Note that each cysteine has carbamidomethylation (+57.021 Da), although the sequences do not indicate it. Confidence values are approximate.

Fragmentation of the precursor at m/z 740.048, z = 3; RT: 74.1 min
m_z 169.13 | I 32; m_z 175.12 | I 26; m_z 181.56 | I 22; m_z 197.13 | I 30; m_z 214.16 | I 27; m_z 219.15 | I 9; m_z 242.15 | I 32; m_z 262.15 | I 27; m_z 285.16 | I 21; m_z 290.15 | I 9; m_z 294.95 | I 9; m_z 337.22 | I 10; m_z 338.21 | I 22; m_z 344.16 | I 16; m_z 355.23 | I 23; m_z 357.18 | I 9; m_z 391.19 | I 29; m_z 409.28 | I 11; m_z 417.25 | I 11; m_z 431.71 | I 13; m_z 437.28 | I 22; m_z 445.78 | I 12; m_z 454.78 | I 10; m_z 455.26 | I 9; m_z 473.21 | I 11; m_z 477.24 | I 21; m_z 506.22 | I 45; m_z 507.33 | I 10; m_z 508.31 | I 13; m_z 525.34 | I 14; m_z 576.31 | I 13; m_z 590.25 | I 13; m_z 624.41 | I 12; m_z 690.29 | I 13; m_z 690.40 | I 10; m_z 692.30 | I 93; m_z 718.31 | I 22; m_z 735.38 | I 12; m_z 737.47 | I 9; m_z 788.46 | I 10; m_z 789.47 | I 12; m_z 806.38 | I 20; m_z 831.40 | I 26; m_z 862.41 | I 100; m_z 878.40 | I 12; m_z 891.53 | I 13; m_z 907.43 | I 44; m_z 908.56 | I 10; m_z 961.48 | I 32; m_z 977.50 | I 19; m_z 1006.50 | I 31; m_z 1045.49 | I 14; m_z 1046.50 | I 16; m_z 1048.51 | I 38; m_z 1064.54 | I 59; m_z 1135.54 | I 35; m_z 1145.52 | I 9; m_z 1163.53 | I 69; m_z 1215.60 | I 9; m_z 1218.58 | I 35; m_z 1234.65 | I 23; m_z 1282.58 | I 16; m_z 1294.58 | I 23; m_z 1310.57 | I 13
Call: VVYTVCPALK(+42.01)DVIQANDDR, good, 90%
PTMs: acetylation on K10
Share of listed intensity explained: 9%
Cleavages seen: 7 of 18
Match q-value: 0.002
Neutral mass: 2217.122 Da
Interpreted peaks:
175.12	y1+
290.15	y2+
590.25	y5+
718.31	y6+
831.40	y7+
1045.49	y9+
1215.60	y10+
1046.50	y9+ M+1

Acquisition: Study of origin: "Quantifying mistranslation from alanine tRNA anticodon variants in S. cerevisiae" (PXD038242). This sample is of Saccharomyces cerevisiae origin. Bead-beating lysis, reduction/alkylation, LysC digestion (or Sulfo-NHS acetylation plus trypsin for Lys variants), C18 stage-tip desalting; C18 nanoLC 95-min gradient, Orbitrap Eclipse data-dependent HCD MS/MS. Sample conditions: material: cells; medium: medium lacking leucine and uracil. Digestion of the proteins employed trypsin. The fragmentation method was HCD, and the measurements were made on Orbitrap Eclipse.